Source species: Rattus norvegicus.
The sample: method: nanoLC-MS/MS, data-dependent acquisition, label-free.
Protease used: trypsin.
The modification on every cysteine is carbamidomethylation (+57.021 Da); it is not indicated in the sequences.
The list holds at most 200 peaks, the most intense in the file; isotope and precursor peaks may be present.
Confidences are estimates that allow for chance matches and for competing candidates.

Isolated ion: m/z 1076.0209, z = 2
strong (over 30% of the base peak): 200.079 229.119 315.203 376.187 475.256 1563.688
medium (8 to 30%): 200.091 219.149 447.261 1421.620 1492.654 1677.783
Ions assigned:
* 315.203 = y3+ +PAK
* 1421.620 = y13+
* 1492.654 = y14+ +A
* 1563.688 = y15+ +A
* 229.119 = b2+ +VE
* 376.187 = b3+ +F
* 475.256 = b4+ +V
* 447.261 = a4+
Rank 1: VEFVIAATDCTGQEVTDPAK (fairly high)
Formula: C92H147N23O34S
Theoretical neutral mass: 2150.0202 Da
Precursor mass error: +3.3 ppm
Share of listed intensity explained: 79%
Bond coverage: 7 of 19
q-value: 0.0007
Protein: Alpha-2-HS-glycoprotein (Ahsg, P24090)
Precursor neutral mass: 2150.027 Da
Termini: one end was not made by the enzyme
Order taken from the database: V1-E2, T8-D17, P18-K20